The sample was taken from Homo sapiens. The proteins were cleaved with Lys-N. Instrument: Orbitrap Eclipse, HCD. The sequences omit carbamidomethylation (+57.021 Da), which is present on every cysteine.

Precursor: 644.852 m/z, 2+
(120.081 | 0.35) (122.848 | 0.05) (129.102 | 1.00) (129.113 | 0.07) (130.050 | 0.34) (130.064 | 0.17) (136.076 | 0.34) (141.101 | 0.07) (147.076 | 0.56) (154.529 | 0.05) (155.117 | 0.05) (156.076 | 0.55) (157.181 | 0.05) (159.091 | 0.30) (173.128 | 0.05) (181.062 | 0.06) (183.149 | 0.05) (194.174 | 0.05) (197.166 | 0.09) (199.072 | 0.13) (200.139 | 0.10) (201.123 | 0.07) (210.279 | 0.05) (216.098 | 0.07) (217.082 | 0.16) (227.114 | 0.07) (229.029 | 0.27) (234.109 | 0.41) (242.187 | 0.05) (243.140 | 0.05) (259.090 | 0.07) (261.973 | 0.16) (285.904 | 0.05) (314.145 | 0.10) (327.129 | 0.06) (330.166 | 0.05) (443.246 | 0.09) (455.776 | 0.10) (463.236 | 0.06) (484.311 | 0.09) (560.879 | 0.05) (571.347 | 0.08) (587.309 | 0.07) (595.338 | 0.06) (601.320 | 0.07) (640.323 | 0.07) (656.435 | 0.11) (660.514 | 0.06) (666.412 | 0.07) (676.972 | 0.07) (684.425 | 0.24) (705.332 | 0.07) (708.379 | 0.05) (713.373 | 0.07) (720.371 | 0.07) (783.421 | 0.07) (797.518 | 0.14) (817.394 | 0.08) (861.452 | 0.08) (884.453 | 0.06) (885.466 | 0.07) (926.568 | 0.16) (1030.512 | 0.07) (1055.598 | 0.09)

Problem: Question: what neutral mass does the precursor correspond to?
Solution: The expression (m/z − 1.00728) × 2 evaluates to 1287.689 Da.

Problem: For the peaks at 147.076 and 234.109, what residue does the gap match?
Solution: The peaks are 87.033 apart, matching serine (S) with residue mass 87.032.

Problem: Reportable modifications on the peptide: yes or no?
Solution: No modifications to list.

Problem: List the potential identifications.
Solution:
* KIIESIIEESQ (confidence 99%)

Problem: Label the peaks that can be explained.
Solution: 130.050 y1-NH3 | 147.076 y1 | 216.098 y2-H2O | 217.082 y2-NH3 | 234.109 y2 | 242.187 b2 | 330.166 IES internal | 484.311 b4 | 571.347 b5 | 656.435 a6 | 666.412 b6-H2O | 684.425 b6 | 797.518 b7 | 926.568 b8 | 1030.512 y9-NH3 | 1055.598 b9

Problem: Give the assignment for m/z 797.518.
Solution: It is b7 at m/z 797.518: the first 7 residues (KIIESII), charge 1+.

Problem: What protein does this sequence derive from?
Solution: WD repeat-containing protein 44 (WDR44, Q5JSH3), residues 62 to 72.